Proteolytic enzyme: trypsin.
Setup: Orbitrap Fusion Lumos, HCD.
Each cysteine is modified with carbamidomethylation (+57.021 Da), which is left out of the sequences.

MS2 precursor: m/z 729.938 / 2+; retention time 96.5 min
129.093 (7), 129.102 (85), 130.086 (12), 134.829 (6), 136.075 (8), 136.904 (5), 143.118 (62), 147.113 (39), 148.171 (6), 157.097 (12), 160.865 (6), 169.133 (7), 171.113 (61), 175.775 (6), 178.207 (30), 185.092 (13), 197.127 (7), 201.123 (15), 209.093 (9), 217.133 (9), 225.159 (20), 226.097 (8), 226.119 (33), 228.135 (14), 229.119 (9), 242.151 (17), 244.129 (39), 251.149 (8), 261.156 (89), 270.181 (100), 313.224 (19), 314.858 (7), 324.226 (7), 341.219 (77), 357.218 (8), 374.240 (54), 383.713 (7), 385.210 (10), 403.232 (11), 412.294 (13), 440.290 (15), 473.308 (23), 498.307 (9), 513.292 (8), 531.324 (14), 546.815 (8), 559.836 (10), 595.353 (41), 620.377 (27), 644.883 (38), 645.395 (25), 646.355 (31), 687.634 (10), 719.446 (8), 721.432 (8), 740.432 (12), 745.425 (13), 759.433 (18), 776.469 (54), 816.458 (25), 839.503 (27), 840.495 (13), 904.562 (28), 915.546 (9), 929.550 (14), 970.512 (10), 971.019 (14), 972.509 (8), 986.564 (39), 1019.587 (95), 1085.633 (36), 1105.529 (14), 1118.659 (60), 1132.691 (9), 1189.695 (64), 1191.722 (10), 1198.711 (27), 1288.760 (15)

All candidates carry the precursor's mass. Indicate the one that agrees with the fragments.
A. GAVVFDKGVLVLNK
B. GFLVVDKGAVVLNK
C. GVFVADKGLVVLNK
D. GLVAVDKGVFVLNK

Answer: D (GLVAVDKGVFVLNK). Matching the b and y ions to the spectrum gives 9 for A, 9 for B, 9 for C and 24 for D.

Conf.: 99%
Marked peaks: b3 at 270.181, y9 at 1019.587, y2 at 261.156, y1-H2O at 129.102, b4 at 341.219, y11 at 1189.695, a2 at 143.118, b2 at 171.113, y10 at 1118.659, y3 at 374.240, y7 at 776.469, y11++ at 595.353, b10 at 986.564, y2-NH3 at 244.129, y1 at 147.113, y12++ at 644.883, b11 at 1085.633, y8 at 904.562, y5 at 620.377, b9 at 839.503, b12 at 1198.711, y4 at 473.308, a4 at 313.224, y7-NH3 at 759.433, b5 at 440.290, y12 at 1288.760, internal-LN at 228.135, a5 at 412.294, y1-NH3 at 130.086, internal-GV at 157.097, b8 at 740.432, internal-GVFV at 403.232, internal-VAVD at 385.210, y10++ at 559.836, precursor-NH3++ at 721.432, y6 at 719.446, y3-NH3 at 357.218